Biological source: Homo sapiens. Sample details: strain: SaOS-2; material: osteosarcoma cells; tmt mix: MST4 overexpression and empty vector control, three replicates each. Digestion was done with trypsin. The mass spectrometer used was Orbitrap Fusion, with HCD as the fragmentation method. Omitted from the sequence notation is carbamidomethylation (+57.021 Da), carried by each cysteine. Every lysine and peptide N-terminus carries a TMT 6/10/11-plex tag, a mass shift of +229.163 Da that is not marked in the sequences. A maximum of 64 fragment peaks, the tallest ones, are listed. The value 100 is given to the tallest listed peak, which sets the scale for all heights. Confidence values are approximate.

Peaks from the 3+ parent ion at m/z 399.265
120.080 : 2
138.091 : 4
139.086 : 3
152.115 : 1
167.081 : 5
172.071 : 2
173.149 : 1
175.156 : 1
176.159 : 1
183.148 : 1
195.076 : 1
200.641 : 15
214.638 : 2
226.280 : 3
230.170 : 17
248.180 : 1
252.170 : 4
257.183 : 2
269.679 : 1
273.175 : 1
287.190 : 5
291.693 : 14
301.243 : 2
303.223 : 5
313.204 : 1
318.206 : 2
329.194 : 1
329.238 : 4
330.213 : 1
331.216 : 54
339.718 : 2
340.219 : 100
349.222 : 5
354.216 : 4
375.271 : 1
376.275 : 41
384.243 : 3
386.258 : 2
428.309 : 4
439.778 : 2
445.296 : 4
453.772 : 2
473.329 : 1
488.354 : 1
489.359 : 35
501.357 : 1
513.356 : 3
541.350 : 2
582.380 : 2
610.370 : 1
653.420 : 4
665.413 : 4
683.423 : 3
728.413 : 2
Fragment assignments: 230.170 is intact tag; 303.223 is a1; 331.216 is b1; 376.275 is y1; 489.359 is y2; 513.356 is a3; 541.350 is b3; 582.380 is a4; 610.370 is b4
Top hit: TPIS[Dehydrated]PLK
Estimated confidence: 0.80
Other possibilities: TPLS[Dehydrated]PLK (0.05)
The sequence fits with Ile and with Leu.
Observed mass: 1194.773 Da